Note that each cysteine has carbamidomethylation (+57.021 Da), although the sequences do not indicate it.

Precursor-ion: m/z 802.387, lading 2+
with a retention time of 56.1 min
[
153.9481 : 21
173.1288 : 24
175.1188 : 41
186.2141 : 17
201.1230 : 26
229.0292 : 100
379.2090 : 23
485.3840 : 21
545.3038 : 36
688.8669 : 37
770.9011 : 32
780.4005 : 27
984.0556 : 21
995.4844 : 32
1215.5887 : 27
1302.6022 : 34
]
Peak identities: y1 = 175.1188; y3 = 379.2090; y7 = 780.4005; y9 = 995.4844; y12 = 1302.6022; b2 = 201.1230; a2 = 173.1288
Top candidate: SITSGYSQSSQVFGR
ID confidence: very high, 99%
Source protein: Neurofilament light polypeptide (NEFL, P07196)
Protein positions: 407-421
Protein's organism: Homo sapiens
Stretches of unproven order: S1-I2, S4-Y6, S7-Q8, S9-V12, F13-G14

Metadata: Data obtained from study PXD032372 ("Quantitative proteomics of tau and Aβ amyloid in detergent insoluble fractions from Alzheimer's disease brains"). The biological material was derived from Homo sapiens. The sample: material: frontal cortex; clinical group: Alzheimer's disease. The protease used was trypsin. The fragmentation method was HCD, and the measurements were made on Orbitrap Eclipse.